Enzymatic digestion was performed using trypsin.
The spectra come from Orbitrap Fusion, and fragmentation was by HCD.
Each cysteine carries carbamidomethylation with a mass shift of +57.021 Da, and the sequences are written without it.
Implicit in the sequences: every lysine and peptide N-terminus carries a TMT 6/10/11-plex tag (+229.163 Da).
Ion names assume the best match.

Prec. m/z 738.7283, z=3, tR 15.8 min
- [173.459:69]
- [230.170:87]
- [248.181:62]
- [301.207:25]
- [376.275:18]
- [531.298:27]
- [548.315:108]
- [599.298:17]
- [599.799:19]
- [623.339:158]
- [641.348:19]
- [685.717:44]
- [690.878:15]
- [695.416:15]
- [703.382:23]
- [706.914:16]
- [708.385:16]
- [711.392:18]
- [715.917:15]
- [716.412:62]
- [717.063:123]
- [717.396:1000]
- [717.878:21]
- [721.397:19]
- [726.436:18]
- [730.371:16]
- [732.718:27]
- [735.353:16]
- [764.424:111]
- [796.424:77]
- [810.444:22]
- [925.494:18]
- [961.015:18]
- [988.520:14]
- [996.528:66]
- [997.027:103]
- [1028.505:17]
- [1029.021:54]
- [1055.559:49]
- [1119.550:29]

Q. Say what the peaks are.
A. 230.170 is intact tag, 301.207 is b1, 376.275 is y1, 531.298 is b3, 548.315 is y5++, 623.339 is y3, 641.348 is y7++, 690.878 is y8++, 717.396 is precursor-CH4SO+++, 732.718 is precursor-H2O+++, 735.353 is b5, 796.424 is b11++, 1055.559 is b9-CH4SO, 1119.550 is b9

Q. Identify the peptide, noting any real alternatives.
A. ATEGM(ox)VVADKN(deam)CSK
Est. probability: 0.99
Close rivals: nothing close